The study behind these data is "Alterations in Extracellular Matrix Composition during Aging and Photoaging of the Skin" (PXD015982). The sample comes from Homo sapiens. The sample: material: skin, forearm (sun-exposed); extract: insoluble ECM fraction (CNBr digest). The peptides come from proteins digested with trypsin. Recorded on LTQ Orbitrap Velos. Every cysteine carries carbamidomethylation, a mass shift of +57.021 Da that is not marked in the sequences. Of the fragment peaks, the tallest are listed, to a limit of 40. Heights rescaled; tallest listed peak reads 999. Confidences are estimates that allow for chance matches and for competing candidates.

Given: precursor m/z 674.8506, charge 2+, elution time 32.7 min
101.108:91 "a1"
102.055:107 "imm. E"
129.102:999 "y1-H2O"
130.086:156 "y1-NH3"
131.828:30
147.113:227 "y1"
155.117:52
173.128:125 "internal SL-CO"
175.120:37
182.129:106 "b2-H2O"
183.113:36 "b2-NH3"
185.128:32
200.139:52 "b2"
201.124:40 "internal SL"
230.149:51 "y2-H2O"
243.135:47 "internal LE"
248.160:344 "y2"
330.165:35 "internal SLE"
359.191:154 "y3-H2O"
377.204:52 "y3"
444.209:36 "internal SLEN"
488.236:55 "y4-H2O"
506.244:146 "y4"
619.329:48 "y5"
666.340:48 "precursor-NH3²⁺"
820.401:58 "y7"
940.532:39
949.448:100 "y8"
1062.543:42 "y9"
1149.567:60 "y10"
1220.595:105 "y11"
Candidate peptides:
- KASLENSLEETK (prob. 0.99)
Modifications: none; Elemental formula: C56H97N15O23; Explained intensity: 95%; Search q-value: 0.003; Precursor neutral mass: 1347.687 Da; Stretches of unproven order: N6-S7